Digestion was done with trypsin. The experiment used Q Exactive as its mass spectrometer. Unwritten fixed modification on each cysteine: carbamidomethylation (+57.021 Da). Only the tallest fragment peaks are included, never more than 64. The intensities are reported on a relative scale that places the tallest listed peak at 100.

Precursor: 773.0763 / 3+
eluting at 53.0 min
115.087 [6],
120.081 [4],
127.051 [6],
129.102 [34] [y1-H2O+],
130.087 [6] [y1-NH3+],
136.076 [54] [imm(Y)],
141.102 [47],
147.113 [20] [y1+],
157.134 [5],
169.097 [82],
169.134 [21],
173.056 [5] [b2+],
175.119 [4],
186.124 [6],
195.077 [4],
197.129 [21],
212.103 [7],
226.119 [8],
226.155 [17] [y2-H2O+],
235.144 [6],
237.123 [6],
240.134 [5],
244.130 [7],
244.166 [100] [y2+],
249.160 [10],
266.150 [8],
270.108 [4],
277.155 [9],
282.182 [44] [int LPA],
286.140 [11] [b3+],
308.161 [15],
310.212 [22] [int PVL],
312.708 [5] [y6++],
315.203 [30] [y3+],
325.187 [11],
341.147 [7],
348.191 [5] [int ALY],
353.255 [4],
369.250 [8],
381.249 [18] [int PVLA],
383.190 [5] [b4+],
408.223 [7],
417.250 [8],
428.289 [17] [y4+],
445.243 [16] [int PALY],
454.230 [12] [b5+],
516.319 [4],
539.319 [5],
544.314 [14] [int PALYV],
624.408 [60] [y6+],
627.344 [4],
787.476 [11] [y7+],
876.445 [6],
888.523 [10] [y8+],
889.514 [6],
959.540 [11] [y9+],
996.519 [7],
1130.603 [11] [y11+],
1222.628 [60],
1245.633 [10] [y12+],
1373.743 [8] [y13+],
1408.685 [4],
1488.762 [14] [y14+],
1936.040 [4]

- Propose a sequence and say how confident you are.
  GDLPALYVDKDGNATYPVLAPK, 99%

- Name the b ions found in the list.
  b2, b3, b4 and b5.

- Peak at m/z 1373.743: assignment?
  mz=1373.743; ion=y13+; description=the last 13 residues (KDGNATYPVLAPK), charge 1+